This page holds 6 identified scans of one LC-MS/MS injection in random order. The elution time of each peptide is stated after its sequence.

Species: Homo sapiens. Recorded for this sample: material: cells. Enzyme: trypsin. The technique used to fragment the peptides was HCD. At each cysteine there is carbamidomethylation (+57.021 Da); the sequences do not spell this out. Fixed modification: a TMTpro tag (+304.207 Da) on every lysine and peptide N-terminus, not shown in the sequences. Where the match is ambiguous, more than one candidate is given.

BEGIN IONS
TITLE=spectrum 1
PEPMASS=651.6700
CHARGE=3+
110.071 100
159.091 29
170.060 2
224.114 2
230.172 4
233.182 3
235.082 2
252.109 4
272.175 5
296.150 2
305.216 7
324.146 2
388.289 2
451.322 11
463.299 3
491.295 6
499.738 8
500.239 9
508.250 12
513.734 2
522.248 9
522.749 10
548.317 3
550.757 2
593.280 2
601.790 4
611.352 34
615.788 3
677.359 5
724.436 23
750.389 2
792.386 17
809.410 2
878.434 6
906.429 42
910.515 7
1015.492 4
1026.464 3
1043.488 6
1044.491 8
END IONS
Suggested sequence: WGEDNHWICK
Posterior probability: 99%
Other possibilities: none found
Explained peaks: y1 (451.322), y2 (611.352), y3 (724.436), y4 (910.515), b1 (491.295), b2 (548.317), b3 (677.359), b4 (792.386), b5 (906.429), b6 (1043.488), b6++ (522.248), b6-NH3 (1026.464), b6-NH3++ (513.734), a1 (463.299), a5 (878.434), a6 (1015.492), internal-NH-CO (224.114), internal-NH (252.109), internal-HW-CO (296.150), internal-HW (324.146), imm(H) (110.071), imm(W) (159.091), whole tag (305.216), b6++ isotope (522.749), b6 isotope (1044.491)
RT: 49.6 min

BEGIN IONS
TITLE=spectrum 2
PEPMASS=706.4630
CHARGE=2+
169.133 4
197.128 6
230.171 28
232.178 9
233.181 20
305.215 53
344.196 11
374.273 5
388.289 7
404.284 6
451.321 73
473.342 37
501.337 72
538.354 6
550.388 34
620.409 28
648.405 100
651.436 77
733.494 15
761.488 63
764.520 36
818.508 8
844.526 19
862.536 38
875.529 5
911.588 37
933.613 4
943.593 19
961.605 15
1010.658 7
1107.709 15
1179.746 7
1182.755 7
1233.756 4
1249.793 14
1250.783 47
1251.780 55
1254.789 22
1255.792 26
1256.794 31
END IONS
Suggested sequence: PVFITVK
Posterior probability: 99%
Other possibilities: none found
Explained peaks: y1 (451.321), y2 (550.388), y3 (651.436), y4 (764.520), y5 (911.588), y6 (1010.658), b2 (501.337), b3 (648.405), b4 (761.488), b5 (862.536), b6 (961.605), b5-H2O (844.526), b6-H2O (943.593), a1 (374.273), a2 (473.342), a3 (620.409), a4 (733.494), a6 (933.613), whole tag (305.215)
RT: 66.0 min

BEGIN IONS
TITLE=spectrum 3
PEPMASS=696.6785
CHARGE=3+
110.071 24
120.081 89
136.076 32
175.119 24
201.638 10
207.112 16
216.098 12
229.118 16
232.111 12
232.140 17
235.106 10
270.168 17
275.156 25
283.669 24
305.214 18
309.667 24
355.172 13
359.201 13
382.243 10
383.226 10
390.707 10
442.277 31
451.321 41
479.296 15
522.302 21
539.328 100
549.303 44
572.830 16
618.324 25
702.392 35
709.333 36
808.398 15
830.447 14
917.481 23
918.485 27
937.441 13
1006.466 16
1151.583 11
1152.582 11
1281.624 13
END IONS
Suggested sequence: PM[+15.9949]CVESFSQYPPLGR
Posterior probability: 98%
Other possibilities: none found
Explained peaks: y1 (175.119), y2 (232.140), y4 (442.277), y5 (539.328), y5++ (270.168), y6 (702.392), y7 (830.447), y8 (917.481), y10 (1151.583), b2 (549.303), b3 (709.333), b4 (808.398), b5 (937.441), y5-NH3 (522.302), b6-H2O (1006.466), internal-SF-CO (207.112), internal-SQ (216.098), internal-VE (229.118), internal-SF (235.106), imm(F) (120.081), imm(Y) (136.076), whole tag (305.214), y8 isotope (918.485), y10 isotope (1152.582)
RT: 56.3 min

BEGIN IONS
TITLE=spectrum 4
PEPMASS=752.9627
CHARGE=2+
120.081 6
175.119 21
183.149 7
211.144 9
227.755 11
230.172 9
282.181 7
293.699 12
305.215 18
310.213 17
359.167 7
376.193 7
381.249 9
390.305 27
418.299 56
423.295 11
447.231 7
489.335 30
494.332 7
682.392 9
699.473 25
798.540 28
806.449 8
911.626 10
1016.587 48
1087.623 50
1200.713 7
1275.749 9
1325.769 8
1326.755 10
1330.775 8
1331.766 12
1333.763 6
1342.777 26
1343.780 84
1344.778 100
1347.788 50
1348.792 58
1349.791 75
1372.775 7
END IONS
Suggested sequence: IAPIVIFASNR
Posterior probability: 99%
Other possibilities: none found
Explained peaks: y1 (175.119), y3 (376.193), y4 (447.231), y7 (806.449), y9 (1016.587), y10 (1087.623), b1 (418.299), b2 (489.335), b4 (699.473), b5 (798.540), b6 (911.626), y3-NH3 (359.167), a1 (390.305), internal-API (282.181), internal-PIV (310.213), internal-APIV (381.249), internal-PIVI (423.295), imm(F) (120.081), whole tag (305.215)
RT: 84.4 min

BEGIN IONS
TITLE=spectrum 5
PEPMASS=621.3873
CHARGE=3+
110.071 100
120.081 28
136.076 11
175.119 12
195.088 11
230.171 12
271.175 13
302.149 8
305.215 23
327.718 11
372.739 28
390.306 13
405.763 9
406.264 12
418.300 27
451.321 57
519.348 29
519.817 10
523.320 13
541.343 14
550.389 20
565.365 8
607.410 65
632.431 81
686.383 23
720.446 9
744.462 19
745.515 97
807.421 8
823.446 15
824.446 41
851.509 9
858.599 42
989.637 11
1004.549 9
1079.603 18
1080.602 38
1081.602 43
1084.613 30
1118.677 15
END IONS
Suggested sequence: TLLLIMEHGVK
Posterior probability: 99%
Other possibilities: none found
Explained peaks: y1 (451.321), y2 (550.389), y3 (607.410), y4 (744.462), y4++ (372.739), y6 (1004.549), b1 (406.264), b2 (519.348), b3 (632.431), b4 (745.515), b5 (858.599), b6 (989.637), b7 (1118.677), internal-HG (195.088), imm(H) (110.071), whole tag (305.215)
RT: 84.8 min

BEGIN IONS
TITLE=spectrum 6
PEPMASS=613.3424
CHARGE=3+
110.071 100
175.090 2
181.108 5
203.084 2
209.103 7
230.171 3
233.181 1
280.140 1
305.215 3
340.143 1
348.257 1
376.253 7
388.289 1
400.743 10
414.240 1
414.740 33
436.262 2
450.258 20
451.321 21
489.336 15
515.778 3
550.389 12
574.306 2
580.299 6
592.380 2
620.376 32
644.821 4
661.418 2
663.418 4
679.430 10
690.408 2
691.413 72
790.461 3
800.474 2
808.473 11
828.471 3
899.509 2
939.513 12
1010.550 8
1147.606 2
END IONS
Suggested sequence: ALMAHAMEEVK
Posterior probability: 99%
Other possibilities: none found
Explained peaks: y1 (451.321), y2 (550.389), y3 (679.430), y4 (808.473), y5 (939.513), y6 (1010.550), y7 (1147.606), y7++ (574.306), b1 (376.253), b2 (489.336), b3 (620.376), b4 (691.413), b5 (828.471), b5++ (414.740), b6 (899.509), b6++ (450.258), b7++ (515.778), b8++ (580.299), b9++ (644.821), y3-H2O (661.418), y4-H2O (790.461), a1 (348.257), a3 (592.380), a4 (663.418), a5 (800.474), internal-MA-CO (175.090), internal-AH-CO (181.108), internal-MA (203.084), internal-AH (209.103), internal-AHA (280.140), internal-MAH (340.143), imm(H) (110.071), whole tag (305.215)
RT: 53.0 min